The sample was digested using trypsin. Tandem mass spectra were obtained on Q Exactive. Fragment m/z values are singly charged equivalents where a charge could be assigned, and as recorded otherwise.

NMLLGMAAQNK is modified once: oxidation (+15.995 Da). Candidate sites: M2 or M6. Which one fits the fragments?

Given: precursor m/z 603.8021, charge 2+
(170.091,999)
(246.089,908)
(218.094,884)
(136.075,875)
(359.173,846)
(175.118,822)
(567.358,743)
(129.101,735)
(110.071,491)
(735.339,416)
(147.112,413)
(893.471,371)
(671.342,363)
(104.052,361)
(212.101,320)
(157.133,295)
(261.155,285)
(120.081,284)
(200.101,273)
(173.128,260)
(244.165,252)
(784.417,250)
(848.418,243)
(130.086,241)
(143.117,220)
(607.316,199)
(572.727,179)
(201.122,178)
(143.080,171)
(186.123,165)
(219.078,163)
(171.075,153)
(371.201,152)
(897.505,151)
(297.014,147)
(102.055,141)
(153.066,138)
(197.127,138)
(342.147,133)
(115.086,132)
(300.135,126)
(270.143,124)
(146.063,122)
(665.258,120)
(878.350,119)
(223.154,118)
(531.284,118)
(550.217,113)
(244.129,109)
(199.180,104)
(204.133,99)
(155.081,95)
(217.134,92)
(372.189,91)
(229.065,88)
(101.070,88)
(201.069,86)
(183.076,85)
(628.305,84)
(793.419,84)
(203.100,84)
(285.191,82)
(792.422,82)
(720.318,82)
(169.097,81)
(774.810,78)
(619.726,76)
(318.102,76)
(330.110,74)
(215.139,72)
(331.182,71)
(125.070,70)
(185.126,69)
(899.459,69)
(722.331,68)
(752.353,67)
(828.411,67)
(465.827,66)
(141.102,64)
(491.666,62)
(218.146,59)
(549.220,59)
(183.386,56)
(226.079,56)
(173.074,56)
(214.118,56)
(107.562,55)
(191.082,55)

The modification is located at M6, i.e. NMLLGM(ox)AAQNK. M6, not M2, is consistent with b2 at 246.089, b3 at 359.173 and y7 at 735.339.

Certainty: almost certain, 99%
Fragment ions: immonium Q = 101.070 | immonium M = 104.052 | y1-H2O = 129.101 | y1-NH3 = 130.086 | y1 = 147.112 | a2 = 218.094 | b2-NH3 = 229.065 | y2-NH3 = 244.129 | b2 = 246.089 | y2 = 261.155 | a3 = 331.182 | b3-NH3 = 342.147 | b3 = 359.173 | y3-H2O = 371.201 | y3-NH3 = 372.189 | y5 = 531.284 | y7-CH4SO = 671.342 | y7 = 735.339 | y8 = 848.418 | y9-CH4SO = 897.505